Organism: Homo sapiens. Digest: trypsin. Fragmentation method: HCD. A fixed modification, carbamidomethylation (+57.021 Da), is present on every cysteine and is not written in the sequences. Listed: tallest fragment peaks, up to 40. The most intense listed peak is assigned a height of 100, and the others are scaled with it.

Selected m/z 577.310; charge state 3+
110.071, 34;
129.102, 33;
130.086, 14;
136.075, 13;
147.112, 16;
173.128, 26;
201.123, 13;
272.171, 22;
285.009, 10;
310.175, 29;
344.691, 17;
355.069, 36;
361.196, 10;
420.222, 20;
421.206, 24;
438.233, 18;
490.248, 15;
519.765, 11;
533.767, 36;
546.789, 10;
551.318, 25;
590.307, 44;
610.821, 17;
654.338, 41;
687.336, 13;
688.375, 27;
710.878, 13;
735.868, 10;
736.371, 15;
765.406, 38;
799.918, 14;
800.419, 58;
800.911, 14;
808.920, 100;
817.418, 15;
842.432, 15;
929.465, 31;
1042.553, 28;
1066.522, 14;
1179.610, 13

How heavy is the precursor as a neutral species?
(m/z − 1.00728) × 3 = 1728.908 Da.

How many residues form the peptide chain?
Peptide length = 14 residues.

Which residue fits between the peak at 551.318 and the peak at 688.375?
A difference of 137.057 is observed; it matches histidine (H), residue mass 137.059.

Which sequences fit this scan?
#1 ISSLRNELEHLQYK, probability 0.99

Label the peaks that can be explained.
110.071 = imm. H; 129.102 = y(1)-18; 130.086 = y(1)-17; 136.075 = imm. Y; 147.112 = y(1); 173.128 = a(2); 201.123 = b(2); 310.175 = y(2); 344.691 = y(5)(2+); 420.222 = y(3)-18; 421.206 = y(3)-17; 438.233 = y(3); 551.318 = y(4); 590.307 = b(10)(2+); 688.375 = y(5); 710.878 = b(12)(2+); 765.406 = y(12)(2+); 799.918 = y(13)-18(2+); 800.419 = b(7); 808.920 = y(13)(2+); 817.418 = y(6); 1042.553 = b(9); 1179.610 = b(10)

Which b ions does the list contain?
b2, b7, b9, b10 and b12.

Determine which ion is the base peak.
The signal at m/z 808.920 is annotated y(13)(2+): the last 13 residues (SSLRNELEHLQYK), charge 2+.

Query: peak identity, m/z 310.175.
The ion y(2) accounts for m/z 310.175: the last 2 residues (YK), charge 1+.

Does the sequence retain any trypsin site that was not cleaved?
After R5; 1 in total.